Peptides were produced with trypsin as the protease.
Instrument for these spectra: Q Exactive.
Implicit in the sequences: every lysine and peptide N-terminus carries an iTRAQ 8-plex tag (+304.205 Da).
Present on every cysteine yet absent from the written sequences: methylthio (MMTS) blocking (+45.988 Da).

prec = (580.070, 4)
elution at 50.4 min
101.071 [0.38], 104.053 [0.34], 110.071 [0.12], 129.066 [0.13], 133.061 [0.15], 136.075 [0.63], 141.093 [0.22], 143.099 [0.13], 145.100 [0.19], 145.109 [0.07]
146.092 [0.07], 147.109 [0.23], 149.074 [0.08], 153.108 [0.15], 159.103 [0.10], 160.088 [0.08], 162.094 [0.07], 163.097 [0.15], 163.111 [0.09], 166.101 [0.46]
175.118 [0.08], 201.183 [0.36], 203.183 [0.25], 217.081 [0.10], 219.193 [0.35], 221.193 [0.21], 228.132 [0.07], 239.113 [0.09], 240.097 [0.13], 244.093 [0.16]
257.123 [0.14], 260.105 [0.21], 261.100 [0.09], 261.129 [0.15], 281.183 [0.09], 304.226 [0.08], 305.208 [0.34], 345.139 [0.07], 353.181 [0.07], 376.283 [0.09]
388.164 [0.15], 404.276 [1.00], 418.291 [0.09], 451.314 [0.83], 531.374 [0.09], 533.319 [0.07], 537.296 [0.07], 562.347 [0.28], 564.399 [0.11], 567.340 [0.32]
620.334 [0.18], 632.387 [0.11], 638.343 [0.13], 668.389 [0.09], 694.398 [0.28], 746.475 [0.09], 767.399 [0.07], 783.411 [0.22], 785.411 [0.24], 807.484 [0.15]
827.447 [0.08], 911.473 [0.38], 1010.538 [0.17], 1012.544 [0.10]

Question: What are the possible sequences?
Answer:
1) VYTDQVMQQLLDQK, secure

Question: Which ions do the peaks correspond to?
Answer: 101.07 = imm. Q, 104.05 = imm. M, 136.08 = imm. Y, 305.21 = cleaved tag, 345.14 = internal-TDQ, 376.28 = a1, 388.16 = internal-MQQ, 404.28 = b1, 451.31 = y1, 562.35 = y2-NH3, 567.34 = b2, 668.39 = b3, 694.40 = y3, 783.41 = b4, 807.48 = y4, 911.47 = b5, 1010.54 = b6

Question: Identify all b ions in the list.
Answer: b1, b2, b3, b4, b5 and b6.

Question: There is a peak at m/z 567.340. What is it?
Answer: Peak m/z 567.340 -> b2: the first 2 residues (VY), charge 1+.

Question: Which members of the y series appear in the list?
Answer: y1, y3 and y4.